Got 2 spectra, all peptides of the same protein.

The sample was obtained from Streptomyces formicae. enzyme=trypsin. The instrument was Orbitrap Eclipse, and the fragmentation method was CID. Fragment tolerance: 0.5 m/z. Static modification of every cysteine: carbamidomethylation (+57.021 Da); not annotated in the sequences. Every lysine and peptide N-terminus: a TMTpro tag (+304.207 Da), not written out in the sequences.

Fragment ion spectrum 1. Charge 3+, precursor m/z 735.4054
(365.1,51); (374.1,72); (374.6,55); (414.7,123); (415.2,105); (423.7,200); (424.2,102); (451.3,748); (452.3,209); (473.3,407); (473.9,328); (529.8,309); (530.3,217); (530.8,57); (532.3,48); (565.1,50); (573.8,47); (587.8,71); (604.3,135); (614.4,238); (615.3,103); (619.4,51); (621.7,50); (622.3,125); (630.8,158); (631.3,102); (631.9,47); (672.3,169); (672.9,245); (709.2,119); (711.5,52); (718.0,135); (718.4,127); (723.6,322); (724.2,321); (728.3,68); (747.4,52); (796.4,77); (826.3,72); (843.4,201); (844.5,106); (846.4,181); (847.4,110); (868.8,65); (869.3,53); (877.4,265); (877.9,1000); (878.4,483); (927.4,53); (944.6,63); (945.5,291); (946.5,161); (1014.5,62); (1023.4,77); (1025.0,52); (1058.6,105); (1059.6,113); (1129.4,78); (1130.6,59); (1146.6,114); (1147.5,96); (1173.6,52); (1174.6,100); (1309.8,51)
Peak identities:
  451.3 y1
  614.4 y2
  728.3 y3
  843.4 y4
  944.6 y5
  1146.6 y7
  573.8 y7^2
  532.3 b3
  747.4 b5
  846.4 b6
  945.5 b7
  473.3 b7^2
  1058.6 b8
  529.8 b8^2
  1173.6 b9
  631.3 b10^2
  877.9 b14^2
  711.5 y3-NH3
  826.3 y4-NH3
  1014.5 y6-NH3
  415.2 b2-H2O
  672.3 b11-H2O^2
  452.3 y1 isotope
  615.3 y2 isotope
  844.5 y4 isotope
  847.4 b6 isotope
  946.5 b7 isotope
  1147.5 y7 isotope
Call: AGVNTVVIDSTDNYK
Reliability: 0.99

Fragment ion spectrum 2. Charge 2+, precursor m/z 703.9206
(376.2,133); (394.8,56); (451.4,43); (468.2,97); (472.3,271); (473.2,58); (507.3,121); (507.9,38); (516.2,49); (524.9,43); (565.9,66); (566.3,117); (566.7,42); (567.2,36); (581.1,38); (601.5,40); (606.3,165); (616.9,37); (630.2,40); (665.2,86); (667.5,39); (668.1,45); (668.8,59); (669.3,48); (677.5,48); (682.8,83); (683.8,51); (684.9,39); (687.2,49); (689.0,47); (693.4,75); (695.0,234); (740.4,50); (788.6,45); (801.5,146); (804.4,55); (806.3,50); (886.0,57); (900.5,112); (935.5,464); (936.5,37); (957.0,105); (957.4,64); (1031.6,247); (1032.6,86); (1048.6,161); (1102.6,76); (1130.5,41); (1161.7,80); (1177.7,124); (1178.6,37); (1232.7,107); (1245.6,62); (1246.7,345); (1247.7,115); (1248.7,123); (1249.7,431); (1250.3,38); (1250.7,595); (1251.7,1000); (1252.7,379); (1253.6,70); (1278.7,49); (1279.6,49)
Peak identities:
  472.3 y4
  601.5 y5
  801.5 y7
  900.5 y8
  1031.6 y9
  516.2 y9^2
  376.2 b1
  507.3 b2
  606.3 b3
  693.4 b4
  806.3 b5
  935.5 b6
  1048.6 b7
  1161.7 b8
  1232.7 b9
  788.6 b5-H2O
  695.0 precursor-H2O^2
  473.2 y4 isotope
  936.5 b6 isotope
  1032.6 y9 isotope
Call: AMVSLEILAR
Reliability: 0.99

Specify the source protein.
Aldehyde dehydrogenase, PaaZ (KY5_4116c, A0A291QCD0).

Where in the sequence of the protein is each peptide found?
AMVSLEILAR (118-127), AGVNTVVIDSTDNYK (316-330).

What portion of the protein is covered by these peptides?
Coverage 4% (25/563 residues).